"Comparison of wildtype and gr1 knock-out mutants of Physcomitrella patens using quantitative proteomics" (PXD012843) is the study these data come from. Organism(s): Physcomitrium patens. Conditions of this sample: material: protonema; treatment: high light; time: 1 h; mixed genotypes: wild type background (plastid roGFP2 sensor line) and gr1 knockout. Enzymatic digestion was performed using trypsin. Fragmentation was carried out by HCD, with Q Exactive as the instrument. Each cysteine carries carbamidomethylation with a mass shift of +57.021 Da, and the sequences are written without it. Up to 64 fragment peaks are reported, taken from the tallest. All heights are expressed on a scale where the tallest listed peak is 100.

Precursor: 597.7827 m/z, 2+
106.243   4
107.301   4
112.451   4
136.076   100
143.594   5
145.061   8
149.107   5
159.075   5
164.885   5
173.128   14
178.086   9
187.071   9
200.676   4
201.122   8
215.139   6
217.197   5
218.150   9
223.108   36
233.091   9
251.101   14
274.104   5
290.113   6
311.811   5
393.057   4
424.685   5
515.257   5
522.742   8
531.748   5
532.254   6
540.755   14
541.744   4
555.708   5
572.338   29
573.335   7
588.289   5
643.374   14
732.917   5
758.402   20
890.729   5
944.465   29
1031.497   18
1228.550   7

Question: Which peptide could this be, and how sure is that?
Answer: YSGEDAPASVAK - 0.90

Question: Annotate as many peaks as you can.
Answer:
* 218.15 = y_2
* 572.34 = y_6
* 643.37 = y_7
* 758.40 = y_8
* 944.47 = y_10
* 1031.50 = y_11
* 251.10 = b_2
* 201.12 = y_2-NH3
* 233.09 = b_2-H2O
* 290.11 = b_3-H2O
* 223.11 = a_2
* 145.06 = int SG
* 159.08 = int AS
* 187.07 = int GE
* 274.10 = int SGE
* 136.08 = Y immonium

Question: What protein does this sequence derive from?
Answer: Uncharacterized protein (LOC112275113, A9SP58), residues 126 to 137.

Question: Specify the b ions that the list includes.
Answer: b2.

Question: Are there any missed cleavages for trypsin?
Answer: No site was missed.